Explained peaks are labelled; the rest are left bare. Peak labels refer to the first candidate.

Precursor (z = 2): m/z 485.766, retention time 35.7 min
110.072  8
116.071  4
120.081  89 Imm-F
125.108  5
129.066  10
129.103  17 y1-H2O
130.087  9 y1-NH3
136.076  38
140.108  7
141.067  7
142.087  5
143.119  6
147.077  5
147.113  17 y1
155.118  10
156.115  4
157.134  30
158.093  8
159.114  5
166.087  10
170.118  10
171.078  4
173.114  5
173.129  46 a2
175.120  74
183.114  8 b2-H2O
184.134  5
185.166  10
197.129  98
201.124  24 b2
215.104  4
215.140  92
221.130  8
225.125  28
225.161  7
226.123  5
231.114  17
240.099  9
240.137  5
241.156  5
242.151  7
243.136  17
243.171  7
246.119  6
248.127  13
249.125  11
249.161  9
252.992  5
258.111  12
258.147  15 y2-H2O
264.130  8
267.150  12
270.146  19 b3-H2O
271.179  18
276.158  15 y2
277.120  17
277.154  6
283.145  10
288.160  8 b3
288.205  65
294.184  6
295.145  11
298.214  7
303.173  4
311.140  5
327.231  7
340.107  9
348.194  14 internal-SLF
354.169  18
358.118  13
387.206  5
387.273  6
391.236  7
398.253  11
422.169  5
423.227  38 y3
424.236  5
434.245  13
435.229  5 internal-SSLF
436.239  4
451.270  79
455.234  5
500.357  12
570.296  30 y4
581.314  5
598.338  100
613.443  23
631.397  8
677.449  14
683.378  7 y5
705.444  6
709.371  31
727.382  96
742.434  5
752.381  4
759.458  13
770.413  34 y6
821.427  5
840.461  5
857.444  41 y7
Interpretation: LSSLFFEK
Confidence: 99%
Runners-up: n/a
Elemental formula: C47H71N9O13
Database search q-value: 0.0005
Organism: Drosophila melanogaster
Observed mass: 969.517 Da

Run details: Organism: Drosophila melanogaster. Sample details: strain: Schneider 2 (S2) cells; material: cultured cells; medium: Sf-900II serum-free medium. Digestion was done with trypsin.